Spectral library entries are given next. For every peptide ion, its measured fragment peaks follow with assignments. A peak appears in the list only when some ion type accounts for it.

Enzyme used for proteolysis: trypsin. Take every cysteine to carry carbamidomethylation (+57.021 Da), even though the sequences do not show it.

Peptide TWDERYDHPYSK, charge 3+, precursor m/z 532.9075
110.0724	454	H immonium
129.1026	543	y(1)-H2O
130.0871	293	y(1)-NH3
136.0763	326	Y immonium
147.1136	396	y(1)
159.0919	93	W immonium
216.1352	96	y(2)-H2O
234.1453	394	y(2)
260.1396	999	a(2)
288.1351	273	b(2)
348.1570	143	int. PYS
397.2090	279	y(3)
476.2523	111	y(4)-H2O
494.2644	580	y(4)
613.3097	91	y(5)-H2O
646.2852	109	y(10)-H2O^2
655.2945	420	y(10)^2
966.4069	130	b(7)
Match confidence: confident

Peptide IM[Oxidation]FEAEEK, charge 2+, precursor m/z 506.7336
84.0452	184	E-H2O immonium
84.0816	274	K-NH3 immonium
86.0971	999	L/I immonium
102.0554	164	E immonium
120.0809	117	F immonium
129.1026	314	y(1)-H2O
130.0863	331	y(1)-NH3
147.1128	475	y(1)
197.1286	113	b(2)-CH4SO
258.1451	169	y(2)-H2O
261.1256	104	b(2)
276.1550	220	y(2)
387.1855	32	y(3)-H2O
405.1996	35	y(3)
474.7376	93	parent-CH4SO^2
476.2364	148	y(4)
605.2788	46	y(5)
752.3455	275	y(6)
Match confidence: probable

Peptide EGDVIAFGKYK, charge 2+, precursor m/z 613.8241
86.0971	637	L/I immonium
88.0399	88	D immonium
120.0811	109	F immonium
129.1026	608	y(1)-H2O
130.0870	115	y(1)-NH3
136.0756	292	Y immonium
147.1130	277	y(1)
169.0604	60	b(2)-H2O
186.1237	123	int. GK
284.0875	357	b(3)-H2O
302.0986	353	b(3)
310.1763	127	y(2)
349.1882	59	int. GKY
373.1725	311	a(4)
383.1559	254	b(4)-H2O
401.1642	107	b(4)
495.2912	275	y(4)
496.2390	89	b(5)-H2O
567.2807	73	b(6)-H2O
642.3615	331	y(5)
713.4013	999	y(6)
826.4790	532	y(7)
Match confidence: confident

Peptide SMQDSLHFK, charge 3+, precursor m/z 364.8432
84.0451	468	Q-NH3 immonium
84.0815	575	K-NH3 immonium
86.0971	771	L/I immonium
101.0714	202	Q immonium
104.0533	373	M immonium
110.0718	933	H immonium
120.0811	409	F immonium
129.1025	538	y(1)-H2O
130.0865	406	y(1)-NH3
147.1131	443	y(1)
191.0852	999	a(2)
219.0800	99	b(2)
244.0926	59	int. QD
251.1510	47	int. LH
257.1395	58	int. HF-CO
260.1084	41	int. MQ
276.1710	107	y(2)-H2O
285.1343	321	int. HF
294.1811	793	y(2)
316.1809	125	y(5)^2
338.1852	56	int. SLH
373.6960	37	y(6)^2
428.7204	500	y(7)-H2O^2
429.2132	897	y(7)-NH3^2
431.2404	552	y(3)
453.2073	53	int. DSLH
544.3233	101	y(4)
631.3537	157	y(5)
746.3787	142	y(6)
Match confidence: confident